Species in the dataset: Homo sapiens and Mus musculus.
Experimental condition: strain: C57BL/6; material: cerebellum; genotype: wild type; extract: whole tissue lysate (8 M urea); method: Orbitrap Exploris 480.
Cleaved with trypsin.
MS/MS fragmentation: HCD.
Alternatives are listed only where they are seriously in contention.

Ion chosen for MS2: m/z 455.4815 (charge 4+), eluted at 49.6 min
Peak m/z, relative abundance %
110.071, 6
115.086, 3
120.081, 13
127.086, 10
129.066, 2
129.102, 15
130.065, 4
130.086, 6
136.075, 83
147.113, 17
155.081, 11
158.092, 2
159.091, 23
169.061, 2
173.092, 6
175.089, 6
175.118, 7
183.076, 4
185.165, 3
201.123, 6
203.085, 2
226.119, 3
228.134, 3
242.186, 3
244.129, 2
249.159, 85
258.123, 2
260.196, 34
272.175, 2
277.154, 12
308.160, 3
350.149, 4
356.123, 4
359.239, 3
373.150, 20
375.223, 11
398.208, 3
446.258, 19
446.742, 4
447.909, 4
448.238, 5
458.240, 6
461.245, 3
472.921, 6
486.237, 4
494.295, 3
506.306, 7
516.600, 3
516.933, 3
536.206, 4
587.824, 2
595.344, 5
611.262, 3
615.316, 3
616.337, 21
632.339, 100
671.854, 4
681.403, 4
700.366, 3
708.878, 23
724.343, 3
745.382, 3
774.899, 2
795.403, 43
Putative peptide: EAAMGQGFDRHLFALR (prob. 90%)
PTMs: none | Chemical formula: C80H123N25O22S | Intensity explained: 16% | Bonds covered: 7 of 15 | Observed mass: 1817.897 Da | Order not fixed by the main ion series: E1-A3, G5-Q6, F8-L12, A14-L15
Annotated peaks:
- y12++, 708.878
- y10++, 616.337
- immonium F, 120.081
- y1+, 175.118
- y4+, 506.306
- a2+, 173.092
- immonium H, 110.071
- y12+++, 472.921
- y11-NH3++, 671.854
- b2-H2O+, 183.076
- y12-NH3++, 700.366
- y13+++ isotope, 516.933
- y3+, 359.239
- y13+++, 516.600
- y1-NH3+, 158.092
- a3+, 244.129
- y9++, 587.824
Likely also present: LYWADLK/2 at m/z 454.75, with y1+ 147.113, y2+ 260.196, b2+ 277.154, y3+ 375.223, y4+ 446.258, y5+ 632.339, y6+ 795.403